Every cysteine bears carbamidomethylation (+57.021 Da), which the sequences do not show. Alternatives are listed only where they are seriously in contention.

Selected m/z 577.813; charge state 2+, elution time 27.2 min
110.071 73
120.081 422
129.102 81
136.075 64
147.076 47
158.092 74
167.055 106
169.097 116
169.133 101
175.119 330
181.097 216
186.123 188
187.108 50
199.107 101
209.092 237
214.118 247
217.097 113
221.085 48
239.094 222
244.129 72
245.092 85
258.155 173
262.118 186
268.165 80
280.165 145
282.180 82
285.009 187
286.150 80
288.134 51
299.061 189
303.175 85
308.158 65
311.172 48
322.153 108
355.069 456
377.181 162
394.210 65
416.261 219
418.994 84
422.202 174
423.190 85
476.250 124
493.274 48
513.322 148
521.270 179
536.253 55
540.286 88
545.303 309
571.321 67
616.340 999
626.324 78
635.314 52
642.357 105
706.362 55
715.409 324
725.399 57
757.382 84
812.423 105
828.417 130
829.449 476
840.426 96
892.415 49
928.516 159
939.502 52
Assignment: EPVNVAELQR - confident
Theoretical neutral mass: 1153.6091 Da
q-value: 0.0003
Observed mass: 1153.611 Da
Annotation:
y1-NH3: 158.092
y1: 175.119
int VN-CO: 186.123
a2: 199.107
b2-H2O: 209.092
int VN: 214.118
y2-NH3: 286.150
y2: 303.175
b3-H2O: 308.158
int PVN: 311.172
y3: 416.261
b4-H2O: 422.202
b4-NH3: 423.190
b5-H2O: 521.270
y4: 545.303
y5: 616.340
y6: 715.409
y7-NH3: 812.423
y7: 829.449
y8: 928.516

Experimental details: Peptides were produced with trypsin as the protease. The instrument was Q Exactive, and the fragmentation method was HCD.